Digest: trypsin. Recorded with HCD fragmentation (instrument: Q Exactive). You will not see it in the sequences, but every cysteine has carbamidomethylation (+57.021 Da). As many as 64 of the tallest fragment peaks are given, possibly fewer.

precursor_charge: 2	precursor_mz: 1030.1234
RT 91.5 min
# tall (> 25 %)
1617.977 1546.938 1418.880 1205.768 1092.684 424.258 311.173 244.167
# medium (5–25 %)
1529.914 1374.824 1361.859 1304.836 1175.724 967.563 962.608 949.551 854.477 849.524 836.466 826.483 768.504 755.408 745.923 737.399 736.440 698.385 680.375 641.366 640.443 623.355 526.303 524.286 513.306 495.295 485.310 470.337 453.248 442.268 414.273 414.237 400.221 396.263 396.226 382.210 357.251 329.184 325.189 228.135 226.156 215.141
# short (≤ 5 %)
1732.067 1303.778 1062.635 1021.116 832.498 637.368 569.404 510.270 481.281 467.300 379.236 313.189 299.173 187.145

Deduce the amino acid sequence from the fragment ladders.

Converting the precursor at m/z 1030.1234 (2+) to neutral mass gives 2058.232 Da.

y series, read from the C-terminus, beginning at water plus a proton (19.018):
y2 244.167: +225.149 = possibly K + P
y3 357.251: +113.084 = L/I
y4 470.337: +113.086 = L/I
y5 569.404: +99.067 = V
y6 640.443: +71.039 = A
y7 768.504: +128.061 = Q
y? 1092.684: +324.180 = a stretch of undetermined residues
y? 1205.768: +113.084 = L/I
y? 1304.836: +99.068 = V
y? 1361.859: +57.023 = G
y? 1418.880: +57.021 = G
y? 1546.938: +128.058 = Q
y? 1617.977: +71.039 = A
Last y ion to whole peptide (MH+): 441.26 = a stretch of undetermined residues

b series, N-terminal end first, starting from the mass of a proton (1.007):
b? 228.135: +227.128 = possibly A + R, or L/I + N, or Q + V
b? 329.184: +101.049 = T
b? 442.268: +113.084 = L/I
b? 513.306: +71.038 = A
b? 641.366: +128.060 = Q
b? 698.385: +57.019 = G
b? 755.408: +57.023 = G
b? 854.477: +99.069 = V
b? 967.563: +113.086 = L/I

These steps get as far as <gap 227.128>TLAQGGVL<gap 324.180>QAVLL<gap 225.149>, leaving the gaps open. Leu and Ile weigh the same, so both are written L.

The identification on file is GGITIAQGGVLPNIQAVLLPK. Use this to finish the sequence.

227.128 Da is GGI, whose residues add up to 227.127.
324.180 Da is PNI, whose residues add up to 324.180.
225.149 Da is PK, whose residues add up to 225.148.
The peptide's calculated mass is 2058.220 Da.

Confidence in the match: firm, 99%
Peak assignments:
1092.684,y(10)
1418.880,y(14)
1205.768,y(11)
1617.977,y(16)
244.167,y(2)
311.173,b(4)-18
424.258,b(5)-18
1546.938,y(15)
1361.859,y(13)
495.295,b(6)-18
854.477,b(10)
329.184,b(4)
623.355,b(7)-18
442.268,b(5)
357.251,y(3)
1529.914,y(15)-17
967.563,b(11)
470.337,y(4)
513.306,b(6)
325.189,internal LPN
524.286,internal PNIQA
1304.836,y(12)
949.551,b(11)-18
641.366,b(7)
836.466,b(10)-18
414.273,a(5)
755.408,b(9)
453.248,internal PNIQ
414.237,internal TIAQ
680.375,b(8)-18
737.399,b(9)-18
485.310,a(6)
698.385,b(8)
640.443,y(6)
228.135,b(3)
768.504,y(7)
215.141,internal IT
826.483,a(10)
226.156,y(2)-18
1021.116,precursor-18(2+)
569.404,y(5)
299.173,internal QAV
187.145,internal IT-28
313.189,internal IAQ